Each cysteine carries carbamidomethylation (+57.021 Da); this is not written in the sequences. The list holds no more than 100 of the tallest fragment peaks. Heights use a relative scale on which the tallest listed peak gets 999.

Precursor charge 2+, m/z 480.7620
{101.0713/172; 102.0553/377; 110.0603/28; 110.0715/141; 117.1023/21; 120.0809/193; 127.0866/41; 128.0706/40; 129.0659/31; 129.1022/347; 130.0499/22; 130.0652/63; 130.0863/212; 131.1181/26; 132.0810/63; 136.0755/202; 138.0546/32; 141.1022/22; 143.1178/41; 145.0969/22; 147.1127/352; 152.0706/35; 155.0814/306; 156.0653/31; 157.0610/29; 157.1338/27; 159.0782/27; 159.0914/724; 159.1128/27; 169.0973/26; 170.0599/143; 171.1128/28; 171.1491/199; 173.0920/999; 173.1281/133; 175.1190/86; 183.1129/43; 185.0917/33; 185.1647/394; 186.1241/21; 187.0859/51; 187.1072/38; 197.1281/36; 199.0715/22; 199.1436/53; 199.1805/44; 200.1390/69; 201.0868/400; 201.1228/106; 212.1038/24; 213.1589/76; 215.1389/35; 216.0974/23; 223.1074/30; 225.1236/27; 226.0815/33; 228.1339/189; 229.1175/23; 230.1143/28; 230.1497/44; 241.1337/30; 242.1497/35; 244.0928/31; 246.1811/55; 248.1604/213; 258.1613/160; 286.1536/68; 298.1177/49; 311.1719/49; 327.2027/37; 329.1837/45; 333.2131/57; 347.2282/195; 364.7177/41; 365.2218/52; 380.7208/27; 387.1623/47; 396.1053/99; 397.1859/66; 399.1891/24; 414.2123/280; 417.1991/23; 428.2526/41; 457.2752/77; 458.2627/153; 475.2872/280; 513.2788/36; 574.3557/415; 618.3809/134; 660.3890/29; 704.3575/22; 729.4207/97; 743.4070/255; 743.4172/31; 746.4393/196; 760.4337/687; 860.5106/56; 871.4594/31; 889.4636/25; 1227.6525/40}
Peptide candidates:
- AEWVQVTK (99%)
Modified residues: none; Molecular formula: C44H69N11O13; Precursor mass error: +1.9 ppm; Bond coverage: 6 of 7; From protein: Titin isoform X1 (ttn.2, A0AC58GHF7); Location: 14240-14247; Organism: Danio rerio; Order not shown by the fragments: A1-E2
Assignments: 101.0713 [imm(Q)], 102.0553 [imm(E)], 129.1022 [y1-H2O], 130.0863 [y1-NH3], 147.1127 [y1], 159.0914 [imm(W)], 173.0920 [a2], 173.1281 [int. VT-CO], 183.1129 [int. VT-H2O], 200.1390 [int. VQ-CO], 201.0868 [b2], 201.1228 [int. VT], 228.1339 [int. VQ], 230.1497 [y2-H2O], 248.1604 [y2], 258.1613 [int. WV-CO], 286.1536 [int. WV], 311.1719 [int. QVT-H2O], 327.2027 [int. VQV], 329.1837 [int. QVT], 347.2282 [y3], 380.7208 [y6²⁺], 387.1623 [b3], 414.2123 [int. WVQ], 428.2526 [int. VQVT], 457.2752 [y4-H2O], 458.2627 [y4-NH3], 475.2872 [y4], 513.2788 [int. WVQV], 574.3557 [y5], 743.4070 [y6-NH3], 760.4337 [y6], 871.4594 [y7-H2O]

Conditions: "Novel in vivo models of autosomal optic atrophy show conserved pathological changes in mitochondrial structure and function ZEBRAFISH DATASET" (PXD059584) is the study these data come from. The material is from Danio rerio. Conditions of this sample: material: larval heads. enzyme=trypsin. Source instrument: Q Exactive. These are deconvoluted peaks, so an ion of higher charge, the precursor included, can appear at its 1+ m/z.